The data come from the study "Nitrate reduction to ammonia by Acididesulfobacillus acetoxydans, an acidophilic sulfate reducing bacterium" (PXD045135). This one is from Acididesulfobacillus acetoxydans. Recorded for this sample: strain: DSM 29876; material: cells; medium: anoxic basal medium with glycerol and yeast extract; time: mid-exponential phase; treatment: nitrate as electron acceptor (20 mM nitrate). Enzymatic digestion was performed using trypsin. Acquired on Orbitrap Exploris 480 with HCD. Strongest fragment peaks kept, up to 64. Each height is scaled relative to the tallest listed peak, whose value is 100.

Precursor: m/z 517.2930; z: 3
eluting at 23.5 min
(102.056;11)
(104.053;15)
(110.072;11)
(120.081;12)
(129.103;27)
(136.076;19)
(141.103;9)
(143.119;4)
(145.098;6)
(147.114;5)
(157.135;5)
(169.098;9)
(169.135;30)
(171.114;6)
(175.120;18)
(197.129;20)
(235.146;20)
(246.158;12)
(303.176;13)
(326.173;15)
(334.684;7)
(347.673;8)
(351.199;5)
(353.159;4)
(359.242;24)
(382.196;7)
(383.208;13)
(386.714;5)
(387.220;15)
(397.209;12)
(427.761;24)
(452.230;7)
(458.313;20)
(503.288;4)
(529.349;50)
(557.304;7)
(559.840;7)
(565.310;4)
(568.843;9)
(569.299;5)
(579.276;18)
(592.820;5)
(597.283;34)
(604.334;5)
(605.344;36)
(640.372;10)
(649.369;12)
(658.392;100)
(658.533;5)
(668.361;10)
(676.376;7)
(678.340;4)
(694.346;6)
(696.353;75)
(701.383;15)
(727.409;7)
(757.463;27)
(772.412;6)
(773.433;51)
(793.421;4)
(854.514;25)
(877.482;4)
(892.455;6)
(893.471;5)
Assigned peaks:
ion	m/z
E immonium	102.056
M immonium	104.053
H immonium	110.072
int AV-CO	143.119
int VP-CO	169.135
int AV	171.114
y_1	175.120
int VP	197.129
y_2	246.158
int PVE	326.173
int HGSA	353.159
y_3	359.242
b_3	382.196
b_8²⁺	397.209
y_8²⁺	427.761
y_4	458.313
y_5	529.349
b_6-H2O	579.276
b_6	597.283
y_6	658.392
a_7	668.361
b_7-H2O	678.340
b_7	696.353
y_7	757.463
y_8	854.514
Suggested sequence: MLHGSAVPVEAVLAR (99%)
PTMs: none
Formula: C68H116N20O19S
Theoretical neutral mass: 1548.8446 Da
Error: +8.1 ppm
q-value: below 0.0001
Protein match: Alanine-tRNA ligase (DEACI_2567, A0A8S0Y3H2)
Location: 423-437
Precursor neutral mass: 1548.857 Da
Order not fixed by the main ion series: M1-H3, G4-A6